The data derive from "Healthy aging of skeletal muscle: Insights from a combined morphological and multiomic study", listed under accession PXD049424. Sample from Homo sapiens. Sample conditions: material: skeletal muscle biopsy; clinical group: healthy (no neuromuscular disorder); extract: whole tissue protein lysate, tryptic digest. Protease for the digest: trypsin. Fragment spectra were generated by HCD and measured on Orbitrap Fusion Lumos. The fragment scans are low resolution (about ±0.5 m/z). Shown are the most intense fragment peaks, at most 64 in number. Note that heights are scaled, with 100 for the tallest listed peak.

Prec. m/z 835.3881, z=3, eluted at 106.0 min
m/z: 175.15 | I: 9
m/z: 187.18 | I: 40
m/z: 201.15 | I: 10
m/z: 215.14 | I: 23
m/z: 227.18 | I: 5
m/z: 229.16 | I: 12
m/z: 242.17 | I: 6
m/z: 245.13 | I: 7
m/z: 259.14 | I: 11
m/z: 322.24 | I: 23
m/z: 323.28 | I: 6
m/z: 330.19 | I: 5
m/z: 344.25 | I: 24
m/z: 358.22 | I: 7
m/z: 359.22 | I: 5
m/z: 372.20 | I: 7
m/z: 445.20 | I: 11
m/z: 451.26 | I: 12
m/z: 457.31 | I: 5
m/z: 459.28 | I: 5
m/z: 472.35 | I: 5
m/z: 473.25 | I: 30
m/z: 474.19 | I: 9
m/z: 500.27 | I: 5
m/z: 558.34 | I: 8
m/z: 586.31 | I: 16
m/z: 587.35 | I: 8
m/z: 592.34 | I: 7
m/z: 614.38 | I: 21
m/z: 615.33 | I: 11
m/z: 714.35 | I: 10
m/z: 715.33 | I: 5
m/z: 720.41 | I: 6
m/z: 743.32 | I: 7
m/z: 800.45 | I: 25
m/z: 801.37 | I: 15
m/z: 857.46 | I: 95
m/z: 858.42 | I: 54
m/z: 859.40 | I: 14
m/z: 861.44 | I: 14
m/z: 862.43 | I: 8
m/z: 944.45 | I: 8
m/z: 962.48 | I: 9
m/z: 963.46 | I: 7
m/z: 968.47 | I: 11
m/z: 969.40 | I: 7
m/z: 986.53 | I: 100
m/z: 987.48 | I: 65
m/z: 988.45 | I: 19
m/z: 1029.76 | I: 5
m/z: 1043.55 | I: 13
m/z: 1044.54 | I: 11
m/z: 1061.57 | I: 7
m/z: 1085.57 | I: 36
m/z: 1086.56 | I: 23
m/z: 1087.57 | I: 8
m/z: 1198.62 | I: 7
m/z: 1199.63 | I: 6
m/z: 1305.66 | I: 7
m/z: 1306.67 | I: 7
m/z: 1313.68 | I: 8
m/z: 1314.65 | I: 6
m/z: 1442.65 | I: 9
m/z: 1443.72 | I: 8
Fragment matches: y1 +R (175.15), y2 +F (322.24), y3 +E (451.26), y4 +Y (614.38), y5 +E (743.32), y5²⁺ (372.20), y6 +G (800.45), y7 +G (857.46), y8 +E (986.53), y9 +V (1085.57), y10 +L (1198.62), y11 +D (1313.68), y12 +E (1442.65), b2 +DV (215.14), b3 +E (344.25), b4 +E (473.25), b5 +L (586.31), b6 +Q (714.35), b7 +F (861.44), b8 +T (962.48), b9 +V (1061.57), b11 +ED (1305.66), y8-H2O (968.47), b8-H2O (944.45), b9-H2O (1043.55), a2 (187.18), a4 (445.20), a5 (558.34), b4 M+1 (474.19), b5 M+1 (587.35), b6 M+1 (715.33), y6 M+1 (801.37), y7 M+1 (858.42), b7 M+1 (862.43), b8 M+1 (963.46), y8-H2O M+1 (969.40), y8 M+1 (987.48), y9 M+1 (1086.56), y10 M+1 (1199.63), b11 M+1 (1306.67), y11 M+1 (1314.65), y12 M+1 (1443.72)
Matches:
- DVEELQFTVEDLVEGGEYEFR with an M+1 precursor	strong, 90%
Modifications: none
Backbone bonds with an ion: 19 of 20
Protein: Titin (TTN, Q8WZ42)
Protein's organism: Homo sapiens
Neutral mass: 2503.142 Da (M+1 peak)